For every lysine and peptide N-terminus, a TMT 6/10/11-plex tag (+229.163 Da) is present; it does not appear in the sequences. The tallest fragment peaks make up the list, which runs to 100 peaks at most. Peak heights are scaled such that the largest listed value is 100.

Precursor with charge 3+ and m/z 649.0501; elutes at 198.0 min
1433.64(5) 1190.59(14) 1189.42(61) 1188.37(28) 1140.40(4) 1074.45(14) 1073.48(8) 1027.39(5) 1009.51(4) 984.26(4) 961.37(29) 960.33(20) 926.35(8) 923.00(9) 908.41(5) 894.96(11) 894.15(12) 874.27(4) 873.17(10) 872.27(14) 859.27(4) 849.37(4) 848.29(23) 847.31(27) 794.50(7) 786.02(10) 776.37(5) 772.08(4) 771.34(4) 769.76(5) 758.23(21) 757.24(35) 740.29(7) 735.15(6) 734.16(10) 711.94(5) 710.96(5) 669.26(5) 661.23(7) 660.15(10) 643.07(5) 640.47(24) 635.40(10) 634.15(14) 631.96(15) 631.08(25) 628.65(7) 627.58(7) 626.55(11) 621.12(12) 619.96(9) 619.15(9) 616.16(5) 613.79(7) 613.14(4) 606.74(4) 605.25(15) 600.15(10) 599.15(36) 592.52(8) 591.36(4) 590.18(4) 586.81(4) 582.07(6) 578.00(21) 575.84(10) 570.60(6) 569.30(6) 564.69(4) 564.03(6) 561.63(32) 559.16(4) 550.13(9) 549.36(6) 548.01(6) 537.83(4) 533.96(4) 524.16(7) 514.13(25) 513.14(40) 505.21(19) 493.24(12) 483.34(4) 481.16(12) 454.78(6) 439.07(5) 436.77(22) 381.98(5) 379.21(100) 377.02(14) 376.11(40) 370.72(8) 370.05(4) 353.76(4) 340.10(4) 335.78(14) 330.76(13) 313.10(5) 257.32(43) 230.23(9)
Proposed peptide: FFE(-h2o)VILIDPFHK [0.90]
Modified residues: dehydration on E3
Monoisotopic mass: 1944.1279 Da
Mass error: +0.3 ppm
Share of listed intensity explained: 40%
Bond coverage: 9 of 11
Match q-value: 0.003
Taxon: Homo sapiens
Observed mass: 1944.128 Da
Fragment assignments: 376.11 = y1, 513.14 = y2, 257.32 = y2^2+, 660.15 = y3, 330.76 = y3^2+, 757.24 = y4, 379.21 = y4^2+, 872.27 = y5, 436.77 = y5^2+, 493.24 = y6^2+, 550.13 = y7^2+, 524.16 = b2, 734.16 = b4, 847.31 = b5, 960.33 = b6, 481.16 = b6^2+, 1073.48 = b7, 1188.37 = b8, 740.29 = y4-NH3, 634.15 = b9-H2O^2+, 735.15 = b4 iso1, 758.23 = y4 iso1, 873.17 = y5 iso1

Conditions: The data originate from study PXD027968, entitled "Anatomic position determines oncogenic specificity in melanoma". Sample from Homo sapiens. Recorded for this sample: strain: WM3918; material: melanoma cells; genotype: CRKL overexpression; extract: anti-V5 immunoprecipitation; multiplexed groups: V5-tagged CRKL bait (6 replicates) and untagged CRKL control (5 replicates). Proteins were digested with trypsin. Acquisition: CID on Orbitrap Fusion Lumos. Fragments were measured at unit resolution, so match them within 0.5 m/z.